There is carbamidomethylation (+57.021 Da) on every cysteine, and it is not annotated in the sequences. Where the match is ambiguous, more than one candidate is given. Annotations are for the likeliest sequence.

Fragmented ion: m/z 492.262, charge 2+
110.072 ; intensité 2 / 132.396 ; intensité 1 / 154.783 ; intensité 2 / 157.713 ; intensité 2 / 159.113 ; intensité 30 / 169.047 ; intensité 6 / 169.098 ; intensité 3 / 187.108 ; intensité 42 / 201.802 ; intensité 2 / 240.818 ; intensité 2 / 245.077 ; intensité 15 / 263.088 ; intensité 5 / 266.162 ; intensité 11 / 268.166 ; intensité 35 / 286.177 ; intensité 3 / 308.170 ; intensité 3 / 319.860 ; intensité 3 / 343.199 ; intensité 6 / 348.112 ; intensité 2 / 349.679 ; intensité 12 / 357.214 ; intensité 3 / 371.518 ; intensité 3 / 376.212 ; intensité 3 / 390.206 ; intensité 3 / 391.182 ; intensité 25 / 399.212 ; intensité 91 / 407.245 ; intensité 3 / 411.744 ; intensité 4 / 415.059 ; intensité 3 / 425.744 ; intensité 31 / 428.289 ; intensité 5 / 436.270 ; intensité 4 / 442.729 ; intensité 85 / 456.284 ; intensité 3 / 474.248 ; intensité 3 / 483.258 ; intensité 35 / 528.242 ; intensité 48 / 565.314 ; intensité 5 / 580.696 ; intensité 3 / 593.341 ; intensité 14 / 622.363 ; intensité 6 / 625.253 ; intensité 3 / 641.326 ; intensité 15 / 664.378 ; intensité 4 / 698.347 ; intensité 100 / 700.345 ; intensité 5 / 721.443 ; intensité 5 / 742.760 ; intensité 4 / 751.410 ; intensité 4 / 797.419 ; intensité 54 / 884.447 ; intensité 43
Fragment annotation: 110.072 (immonium H) | 159.113 (a2+) | 169.098 (b2-H2O+) | 187.108 (b2+) | 245.077 (y2-H2O+) | 263.088 (y2+) | 266.162 (int HK) | 268.166 (b3-H2O+) | 286.177 (b3+) | 308.170 (int GIH) | 343.199 (b4+) | 349.679 (y6++) | 357.214 (int SVGI) | 390.206 (y7-H2O++) | 391.182 (y3+) | 399.212 (y7++) | 425.744 (b8++) | 428.289 (a5+) | 436.270 (int GIHK) | 442.729 (y8++) | 456.284 (b5+) | 483.258 (prec-H2O++) | 528.242 (y4+) | 593.341 (b6+) | 641.326 (y5+) | 698.347 (y6+) | 721.443 (b7+) | 797.419 (y7+) | 884.447 (y8+)
Proposed peptide: VSVGIHKED
How sure: 0.99
Chemical formula: C42H70N12O15; Calculated mass: 982.5084 Da; Matched intensity: 91%; From protein: Ribonucleoside-diphosphate reductase large subunit (RRM1, P23921); Position in protein: 174-182; Stretches of unproven order: none

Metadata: The sample comes from Homo sapiens. These are HCD spectra.